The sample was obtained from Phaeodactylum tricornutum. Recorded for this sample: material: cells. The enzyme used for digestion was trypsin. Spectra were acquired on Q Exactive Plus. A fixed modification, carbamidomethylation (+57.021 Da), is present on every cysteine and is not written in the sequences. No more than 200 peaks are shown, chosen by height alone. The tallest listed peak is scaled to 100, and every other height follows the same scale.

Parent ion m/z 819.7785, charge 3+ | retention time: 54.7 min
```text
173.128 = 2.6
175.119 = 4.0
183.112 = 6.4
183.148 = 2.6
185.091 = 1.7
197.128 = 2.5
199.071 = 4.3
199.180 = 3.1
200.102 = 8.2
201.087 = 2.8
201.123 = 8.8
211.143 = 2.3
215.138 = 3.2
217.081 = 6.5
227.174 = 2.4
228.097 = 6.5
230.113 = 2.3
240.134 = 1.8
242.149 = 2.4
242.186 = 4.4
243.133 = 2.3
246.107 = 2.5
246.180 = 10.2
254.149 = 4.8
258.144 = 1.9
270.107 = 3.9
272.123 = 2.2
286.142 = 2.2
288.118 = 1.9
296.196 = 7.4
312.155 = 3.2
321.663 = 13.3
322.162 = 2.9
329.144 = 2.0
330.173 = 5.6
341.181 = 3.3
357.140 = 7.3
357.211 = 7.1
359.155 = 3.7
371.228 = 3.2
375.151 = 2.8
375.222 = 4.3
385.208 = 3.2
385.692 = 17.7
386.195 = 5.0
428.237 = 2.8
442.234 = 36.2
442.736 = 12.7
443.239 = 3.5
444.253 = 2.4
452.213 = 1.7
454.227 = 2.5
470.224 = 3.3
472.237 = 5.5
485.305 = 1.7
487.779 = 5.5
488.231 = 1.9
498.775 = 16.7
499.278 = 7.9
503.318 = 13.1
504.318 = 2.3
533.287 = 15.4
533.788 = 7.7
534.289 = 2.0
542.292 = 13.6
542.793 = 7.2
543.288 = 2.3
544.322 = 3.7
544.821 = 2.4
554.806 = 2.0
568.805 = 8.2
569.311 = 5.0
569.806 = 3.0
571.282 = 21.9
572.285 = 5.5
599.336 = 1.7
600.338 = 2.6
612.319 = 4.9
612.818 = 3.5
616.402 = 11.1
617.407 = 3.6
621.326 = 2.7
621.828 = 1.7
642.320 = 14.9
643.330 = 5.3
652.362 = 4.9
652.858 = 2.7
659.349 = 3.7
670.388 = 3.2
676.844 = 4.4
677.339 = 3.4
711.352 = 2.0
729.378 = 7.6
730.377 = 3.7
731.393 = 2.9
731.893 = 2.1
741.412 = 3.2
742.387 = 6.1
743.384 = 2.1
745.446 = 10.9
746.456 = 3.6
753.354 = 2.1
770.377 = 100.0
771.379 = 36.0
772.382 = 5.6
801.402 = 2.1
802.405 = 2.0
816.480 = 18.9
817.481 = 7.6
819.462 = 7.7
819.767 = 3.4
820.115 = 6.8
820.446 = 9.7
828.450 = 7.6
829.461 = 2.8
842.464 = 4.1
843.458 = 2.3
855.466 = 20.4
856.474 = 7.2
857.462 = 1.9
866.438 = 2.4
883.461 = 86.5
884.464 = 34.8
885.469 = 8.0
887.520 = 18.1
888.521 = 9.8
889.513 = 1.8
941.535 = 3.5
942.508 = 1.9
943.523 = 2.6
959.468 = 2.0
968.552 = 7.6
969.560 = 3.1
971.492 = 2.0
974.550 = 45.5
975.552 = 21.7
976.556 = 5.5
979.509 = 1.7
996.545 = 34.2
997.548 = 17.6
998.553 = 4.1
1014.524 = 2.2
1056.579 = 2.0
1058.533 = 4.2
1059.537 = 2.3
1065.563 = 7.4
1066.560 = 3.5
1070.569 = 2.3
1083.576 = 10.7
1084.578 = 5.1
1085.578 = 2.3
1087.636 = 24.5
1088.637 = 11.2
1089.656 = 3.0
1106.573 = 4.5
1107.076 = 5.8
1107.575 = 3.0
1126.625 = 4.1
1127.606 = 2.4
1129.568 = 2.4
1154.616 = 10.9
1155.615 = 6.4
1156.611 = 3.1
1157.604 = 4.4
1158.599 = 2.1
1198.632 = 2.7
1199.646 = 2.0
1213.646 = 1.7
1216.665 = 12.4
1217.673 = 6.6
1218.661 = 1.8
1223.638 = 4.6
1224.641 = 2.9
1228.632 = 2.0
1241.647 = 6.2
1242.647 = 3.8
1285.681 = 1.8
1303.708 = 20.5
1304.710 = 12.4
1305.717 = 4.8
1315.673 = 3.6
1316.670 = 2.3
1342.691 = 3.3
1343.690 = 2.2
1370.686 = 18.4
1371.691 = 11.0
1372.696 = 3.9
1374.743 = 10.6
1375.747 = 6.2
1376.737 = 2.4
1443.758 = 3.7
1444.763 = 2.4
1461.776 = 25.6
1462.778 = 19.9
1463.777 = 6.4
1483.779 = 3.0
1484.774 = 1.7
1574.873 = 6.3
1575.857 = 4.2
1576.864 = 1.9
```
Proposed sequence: RGEVEAQIISASELSAAELKEVK (99%)
Elemental formula: C105H181N29O38
Calculated mass: 2456.3122 Da
Bond coverage: 17 of 22
From protein: ATP synthase subunit O, mitochondrial (PTTT1_LOCUS46706, A0A8J9SHL9)
Observed mass: 2456.314 Da
Peaks accounted for: 246.18: y2; 375.22: y3; 503.32: y4; 616.40: y5; 745.45: y6; 816.48: y7; 887.52: y8; 974.55: y9; 487.78: y9²⁺; 1087.64: y10; 544.32: y10²⁺; 1303.71: y12; 652.36: y12²⁺; 1374.74: y13; 1461.78: y14; 731.39: y14²⁺; 1574.87: y15; 571.28: b5; 286.14: b5²⁺; 642.32: b6; 321.66: b6²⁺; 770.38: b7; 385.69: b7²⁺; 883.46: b8; 996.55: b9; 498.78: b9²⁺; 1083.58: b10; 542.29: b10²⁺; 1154.62: b11; 1241.65: b12; 621.33: b12²⁺; 1370.69: b13; 1483.78: b14; 742.39: b14²⁺; 1106.57: b21²⁺; 357.21: y3-H2O; 485.31: y4-H2O; 1443.76: y14-H2O; 753.35: b7-NH3; 866.44: b8-NH3; 1065.56: b10-H2O; 533.29: b10-H2O²⁺; 568.81: b11-H2O²⁺; 1223.64: b12-H2O; 612.32: b12-H2O²⁺; 676.84: b13-H2O²⁺; 543.29: a5; 855.47: a8; 968.55: a9; 1126.63: a11; 1213.65: a12; 1342.69: a13; 173.13: internal IS-CO; 183.11: internal IS-H2O; 199.07: internal SE-H2O; 199.18: internal II-CO; 200.10: internal AQ; 201.09: internal EA; 201.12: internal IS; 215.14: internal EL-CO; 217.08: internal SE; 227.17: internal II; 228.10: internal SAS-H2O; 230.11: internal SAA; 240.13: internal KE-H2O; 242.15: internal QI; 242.19: internal LK; 243.13: internal EL; 246.11: internal SAS; 258.14: internal KE; 270.11: internal ASE-H2O; 272.12: internal AAE; 288.12: internal ASE; 329.14: internal EAQ; 359.16: internal SAAE; 371.23: internal ELK; 375.15: internal SASE; 385.21: internal AAEL; 322.16: b6²⁺ M+1; 386.20: b7²⁺ M+1; 499.28: b9²⁺ M+1; 504.32: y4 M+1; 533.79: b10-H2O²⁺ M+1; 534.29: b10-H2O²⁺ M+2; 542.79: b10²⁺ M+1; 544.82: y10²⁺ M+1; 569.31: b11-H2O²⁺ M+1; 572.29: b5 M+1; 612.82: b12-H2O²⁺ M+1; 617.41: y5 M+1; 621.83: b12²⁺ M+1; 652.86: y12²⁺ M+1; 731.89: y14²⁺ M+1; 746.46: y6 M+1; 771.38: b7 M+1; 772.38: b7 M+2; 817.48: y7 M+1; 856.47: a8 M+1; 884.46: b8 M+1; 885.47: b8 M+2; 888.52: y8 M+1; 969.56: a9 M+1; 975.55: y9 M+1; 976.56: y9 M+2; 997.55: b9 M+1; 998.55: b9 M+2; 1066.56: b10-H2O M+1; 1084.58: b10 M+1; 1085.58: b10 M+2; 1088.64: y10 M+1; 1107.08: b21²⁺ M+1; 1107.58: b21²⁺ M+2; 1155.62: b11 M+1; 1156.61: b11 M+2; 1224.64: b12-H2O M+1; 1242.65: b12 M+1; 1304.71: y12 M+1; 1305.72: y12 M+2; 1343.69: a13 M+1; 1371.69: b13 M+1; 1372.70: b13 M+2; 1375.75: y13 M+1; 1444.76: y14-H2O M+1; 1462.78: y14 M+1; 1463.78: y14 M+2; 1484.77: b14 M+1